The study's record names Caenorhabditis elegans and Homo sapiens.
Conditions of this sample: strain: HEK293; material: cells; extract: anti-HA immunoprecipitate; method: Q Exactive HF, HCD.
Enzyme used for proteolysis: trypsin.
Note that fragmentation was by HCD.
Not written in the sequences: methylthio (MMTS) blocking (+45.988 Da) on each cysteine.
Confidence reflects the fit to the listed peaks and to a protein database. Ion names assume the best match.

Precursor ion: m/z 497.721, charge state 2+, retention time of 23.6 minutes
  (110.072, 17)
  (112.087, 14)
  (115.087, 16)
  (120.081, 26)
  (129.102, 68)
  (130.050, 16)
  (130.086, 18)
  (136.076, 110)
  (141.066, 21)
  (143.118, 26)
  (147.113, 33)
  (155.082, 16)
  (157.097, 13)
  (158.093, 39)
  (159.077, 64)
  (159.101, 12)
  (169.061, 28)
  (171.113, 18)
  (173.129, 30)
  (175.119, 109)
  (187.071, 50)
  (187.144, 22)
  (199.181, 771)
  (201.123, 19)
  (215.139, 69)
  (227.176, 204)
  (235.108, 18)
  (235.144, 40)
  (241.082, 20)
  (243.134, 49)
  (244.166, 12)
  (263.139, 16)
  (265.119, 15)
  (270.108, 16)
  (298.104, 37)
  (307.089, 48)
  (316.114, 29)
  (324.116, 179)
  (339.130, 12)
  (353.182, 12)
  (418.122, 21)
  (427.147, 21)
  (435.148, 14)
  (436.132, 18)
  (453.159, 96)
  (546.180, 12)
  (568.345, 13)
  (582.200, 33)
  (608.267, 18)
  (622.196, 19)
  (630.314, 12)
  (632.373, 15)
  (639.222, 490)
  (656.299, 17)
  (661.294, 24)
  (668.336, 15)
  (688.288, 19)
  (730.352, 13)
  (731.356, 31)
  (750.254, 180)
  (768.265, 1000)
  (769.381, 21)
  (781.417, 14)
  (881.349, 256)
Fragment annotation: y1 +R (175.119), y2 +C (324.116), y3 +E (453.159), y4 +E (582.200), y5 +G (639.222), y6 +E (768.265), y7 +L (881.349), b2 +LL (227.176), y1-NH3 (158.093), y2-NH3 (307.089), y3-H2O (435.148), y3-NH3 (436.132), y5-NH3 (622.196), y6-H2O (750.254), a2 (199.181), int(EG-CO) (159.077), int(EG-H2O) (169.061), int(EG) (187.071), int(LE-CO) (215.139), int(LE) (243.134), int(EGE-H2O) (298.104), int(EGE) (316.114), immonium R-NH3 (112.087)
Putative peptide: LLEGEECR
Match confidence: 99%
Modifications: only the fixed ones | Chemical formula: C39H67N11O15S2 | Explained intensity: 81% | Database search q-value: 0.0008